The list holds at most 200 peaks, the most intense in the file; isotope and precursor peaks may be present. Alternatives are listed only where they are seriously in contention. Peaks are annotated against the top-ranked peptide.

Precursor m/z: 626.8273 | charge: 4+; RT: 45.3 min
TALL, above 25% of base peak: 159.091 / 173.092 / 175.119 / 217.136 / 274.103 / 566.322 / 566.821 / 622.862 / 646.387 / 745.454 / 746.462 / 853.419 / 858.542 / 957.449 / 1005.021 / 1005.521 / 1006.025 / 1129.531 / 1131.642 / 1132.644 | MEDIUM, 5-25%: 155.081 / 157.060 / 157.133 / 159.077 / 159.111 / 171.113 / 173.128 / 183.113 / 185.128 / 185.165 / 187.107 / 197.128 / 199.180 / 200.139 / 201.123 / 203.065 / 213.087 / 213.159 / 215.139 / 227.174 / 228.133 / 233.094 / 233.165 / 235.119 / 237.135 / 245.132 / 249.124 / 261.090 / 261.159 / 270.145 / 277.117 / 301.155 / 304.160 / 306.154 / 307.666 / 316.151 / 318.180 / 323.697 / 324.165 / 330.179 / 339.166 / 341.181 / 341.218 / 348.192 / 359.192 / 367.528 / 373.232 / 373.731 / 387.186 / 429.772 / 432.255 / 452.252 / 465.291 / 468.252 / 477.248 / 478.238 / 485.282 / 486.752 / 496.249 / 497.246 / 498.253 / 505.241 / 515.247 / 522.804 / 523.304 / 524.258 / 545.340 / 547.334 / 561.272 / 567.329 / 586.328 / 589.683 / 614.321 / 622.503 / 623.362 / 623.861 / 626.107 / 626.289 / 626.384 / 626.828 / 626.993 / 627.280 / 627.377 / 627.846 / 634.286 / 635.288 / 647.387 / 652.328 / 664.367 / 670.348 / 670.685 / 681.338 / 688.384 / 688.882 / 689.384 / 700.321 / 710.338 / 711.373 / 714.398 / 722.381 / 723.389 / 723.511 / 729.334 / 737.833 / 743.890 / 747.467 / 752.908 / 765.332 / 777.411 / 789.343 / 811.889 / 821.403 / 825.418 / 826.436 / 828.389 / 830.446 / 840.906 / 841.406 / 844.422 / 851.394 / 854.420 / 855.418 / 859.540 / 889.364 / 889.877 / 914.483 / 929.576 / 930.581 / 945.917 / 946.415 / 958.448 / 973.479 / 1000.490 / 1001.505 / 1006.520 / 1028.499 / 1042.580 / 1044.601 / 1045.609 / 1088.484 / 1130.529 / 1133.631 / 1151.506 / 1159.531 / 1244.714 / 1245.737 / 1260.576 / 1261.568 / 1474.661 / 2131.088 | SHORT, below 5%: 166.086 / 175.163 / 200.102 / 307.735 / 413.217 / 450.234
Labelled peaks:
- 155.081: b(2)-H2O
- 157.133: AI-CO internal
- 159.077: AS internal
- 159.111: SV-CO internal
- 173.092: b(2)
- 173.128: IS-CO internal
- 175.119: y(1)
- 183.113: IS-H2O internal
- 185.128: AI internal
- 185.165: IV-CO internal
- 187.107: SV internal
- 197.128: TL-H2O internal
- 201.123: IS internal
- 203.065: SD internal
- 213.159: IV internal
- 215.139: TL internal
- 217.136: MI-CO internal
- 233.094: EM-CO internal
- 235.119: HP internal
- 237.135: VH internal
- 245.132: MI internal
- 249.124: FE-CO internal
- 261.090: EM internal
- 274.103: SDA internal
- 277.117: FE internal
- 304.160: y(2)
- 306.154: SVH-H2O internal
- 316.151: ISD internal
- 323.697: y(5) 2+
- 324.165: SVH internal
- 341.181: b(4)-H2O
- 359.192: b(4)
- 373.232: y(6) 2+
- 373.731: y(6) 2+ iso1
- 387.186: ISDA internal
- 429.772: y(7) 2+
- 432.255: y(3)
- 465.291: y(8) 2+
- 468.252: a(5)
- 478.238: b(5)-H2O
- 496.249: b(5)
- 505.241: PPYF internal
- 522.804: y(9) 2+
- 523.304: y(9) 2+ iso1
- 545.340: y(4)
- 566.322: y(10) 2+
- 566.821: y(10) 2+ iso1
- 622.862: y(11) 2+
- 623.362: y(11) 2+ iso1
- 623.861: y(11) 2+ iso2
- 626.828: prec 4+
- 634.286: PPYFE internal
- 635.288: PPYFE internal iso1
- 646.387: y(5)
- 647.387: y(5) iso1
- 670.348: y(17) 3+
- 688.384: y(12) 2+
- 688.882: y(12) 2+ iso1
- 689.384: y(12) 2+ iso2
- 743.890: y(13)-H2O 2+
- 745.454: y(6)
- 746.462: y(6) iso1
- 747.467: y(6) iso2
- 752.908: y(13) 2+
- 825.418: a(8)
- 826.436: y(14) 2+
- 853.419: b(8)
- 854.420: b(8) iso1
- 855.418: b(8) iso2
- 858.542: y(7)
- 859.540: y(7) iso1
- 929.576: y(8)
- 930.581: y(8) iso1
- 1000.490: b(9)
- 1005.021: y(17) 2+
- 1005.521: y(17) 2+ iso1
- 1006.025: y(17) 2+ iso2
- 1006.520: y(17) 2+ iso3
- 1044.601: y(9)
- 1045.609: y(9) iso1
- 1129.531: b(10)
- 1130.529: b(10) iso1
- 1131.642: y(10)
- 1132.644: y(10) iso1
- 1244.714: y(11)
- 1260.576: b(11)
Sequence: TASVHPPYFEMISDAIVTLKER [0.99]
Chemical formula: C113H178N28O34S
Monoisotopic mass: 2503.2781 Da
Error: +0.8 ppm
Cleavages seen: 17 of 21
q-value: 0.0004
Residues whose order the peaks leave open: T1-A2, S3-V4, P6-Y8

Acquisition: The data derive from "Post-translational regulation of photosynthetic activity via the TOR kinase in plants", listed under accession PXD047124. The sample analysed here came from Nicotiana benthamiana. Proteins were proteolysed with trypsin. Mass spectrometer: Q Exactive. Fragmentation method: HCD.